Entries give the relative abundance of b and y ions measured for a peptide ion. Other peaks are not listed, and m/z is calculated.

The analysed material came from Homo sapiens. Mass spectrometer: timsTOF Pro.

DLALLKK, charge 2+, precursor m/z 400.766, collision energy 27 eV
572.413 1.00 <y5>
275.208 0.52 <y2>
501.376 0.51 <y4>
685.497 0.41 <y6>
388.292 0.38 <y3>
413.239 0.32 <b4>
229.118 0.25 <b2>
300.155 0.05 <b3>

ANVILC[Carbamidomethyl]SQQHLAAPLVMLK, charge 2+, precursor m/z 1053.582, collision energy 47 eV
511.324 1.00 <b5>
1435.809 0.65 <y13>
886.445 0.41 <b8>
700.443 0.39 <y6>
1092.660 0.39 <y10>
771.480 0.25 <y7>
1503.774 0.08 <b14>

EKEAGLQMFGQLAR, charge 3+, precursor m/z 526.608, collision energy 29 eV
628.330 1.00 <b6>
544.320 0.98 <y5>
691.389 0.88 <y6>
756.389 0.64 <b7>
359.240 0.62 <y3>
822.429 0.60 <y7>
458.225 0.58 <b4>
515.246 0.57 <b5>

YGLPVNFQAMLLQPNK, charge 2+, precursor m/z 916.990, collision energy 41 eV
644.340 1.00 <b6>
486.267 0.93 <y4>
358.208 0.91 <y3>
712.435 0.91 <y6>
843.476 0.90 <y7>
599.351 0.75 <y5>
530.297 0.62 <b5>
791.409 0.59 <b7>
1121.545 0.54 <b10>
1042.571 0.46 <y9>
914.513 0.45 <y8>
1189.640 0.42 <y10>

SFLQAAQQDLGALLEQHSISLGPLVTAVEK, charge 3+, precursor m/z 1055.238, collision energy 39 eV
1069.547 1.00 <b20++>
1088.123 0.66 <y21++>
1102.553 0.62 <b10>
547.309 0.54 <y5>
476.250 0.53 <b4>
1113.651 0.47 <y11>
547.287 0.44 <b5>
1126.089 0.44 <b21++>
854.467 0.40 <y16++>
1031.581 0.32 <y20++>
1273.695 0.32 <y24++>
1026.031 0.26 <b19++>
1145.636 0.24 <y22++>
618.325 0.04 <b6>

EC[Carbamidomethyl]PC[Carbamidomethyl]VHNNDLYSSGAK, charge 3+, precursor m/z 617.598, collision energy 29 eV
781.357 1.00 <y14++>
612.299 0.32 <y6>
449.235 0.28 <y5>
732.830 0.25 <y13++>
392.149 0.23 <b6++>
603.281 0.21 <y11++>
954.453 0.19 <y9>
652.815 0.18 <y12++>
725.383 0.18 <y7>
1205.555 0.17 <y11>
363.195 0.15 <y7++>
840.410 0.14 <y8>
362.203 0.13 <y4>
852.841 0.13 <b15++>
290.081 0.11 <b2>
861.372 0.11 <y15++>
1304.623 0.09 <y12>
1239.488 0.07 <b10>
1068.496 0.07 <y10>

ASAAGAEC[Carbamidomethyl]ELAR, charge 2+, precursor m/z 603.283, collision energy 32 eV
905.415 1.00 <y8>
848.393 0.63 <y7>
488.283 0.47 <y4>
976.452 0.46 <y9>
648.313 0.45 <y5>
960.409 0.40 <b10>
777.356 0.14 <y6>
1047.489 0.14 <y10>

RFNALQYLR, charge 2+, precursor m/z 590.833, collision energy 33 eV
1024.557 1.00 <y8>
877.489 0.69 <y7>
602.341 0.67 <b5>
579.325 0.65 <y4>
692.409 0.59 <y5>
730.399 0.47 <b6>
763.446 0.39 <y6>
893.463 0.38 <b7>
489.257 0.29 <b4>
451.266 0.24 <y3>
1006.547 0.23 <b8>